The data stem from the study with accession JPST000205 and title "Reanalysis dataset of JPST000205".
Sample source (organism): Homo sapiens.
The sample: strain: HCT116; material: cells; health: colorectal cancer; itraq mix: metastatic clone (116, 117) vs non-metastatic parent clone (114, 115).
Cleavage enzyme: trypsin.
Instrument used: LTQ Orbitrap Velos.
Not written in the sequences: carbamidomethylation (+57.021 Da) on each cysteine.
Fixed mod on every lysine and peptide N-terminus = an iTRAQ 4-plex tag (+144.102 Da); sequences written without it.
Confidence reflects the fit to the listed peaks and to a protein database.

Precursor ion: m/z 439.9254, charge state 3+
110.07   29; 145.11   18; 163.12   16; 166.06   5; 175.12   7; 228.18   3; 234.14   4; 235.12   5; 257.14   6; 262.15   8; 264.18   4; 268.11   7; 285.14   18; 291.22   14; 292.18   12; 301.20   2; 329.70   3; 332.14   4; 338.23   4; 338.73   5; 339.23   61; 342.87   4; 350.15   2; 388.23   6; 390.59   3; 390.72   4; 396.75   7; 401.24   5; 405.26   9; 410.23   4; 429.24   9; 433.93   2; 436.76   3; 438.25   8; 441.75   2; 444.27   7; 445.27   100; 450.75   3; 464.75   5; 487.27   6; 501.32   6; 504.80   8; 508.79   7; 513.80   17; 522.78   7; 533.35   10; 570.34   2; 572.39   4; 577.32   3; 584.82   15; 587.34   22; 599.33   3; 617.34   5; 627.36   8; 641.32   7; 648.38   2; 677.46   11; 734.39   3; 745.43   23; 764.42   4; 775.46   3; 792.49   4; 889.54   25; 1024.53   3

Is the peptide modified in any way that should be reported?
None.

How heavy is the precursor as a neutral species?
Applying (m/z − 1.00728) × 3 yields 1316.754 Da.

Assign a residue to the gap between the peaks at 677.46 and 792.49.
A residue mass of 115.03, that of aspartate (D), matches the observed gap of 115.03.

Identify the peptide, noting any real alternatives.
{"FHPDKNK": "99%"}

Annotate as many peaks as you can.
* 110.07 = immonium H
* 145.11 = intact tag
* 235.12 = internal-HP
* 264.18 = a1
* 291.22 = y1
* 292.18 = b1
* 339.23 = y3(2+)
* 342.87 = y6(3+)
* 350.15 = internal-HPD
* 388.23 = y2-NH3
* 396.75 = y4(2+)
* 401.24 = a2
* 405.26 = y2
* 429.24 = b2
* 433.93 = p-H2O(3+)
* 436.76 = y5-NH3(2+)
* 445.27 = y5(2+)
* 504.80 = y6-H2O(2+)
* 513.80 = y6(2+)
* 599.33 = internal-PDKN
* 641.32 = b4
* 677.46 = y3
* 775.46 = y4-NH3
* 792.49 = y4
* 889.54 = y5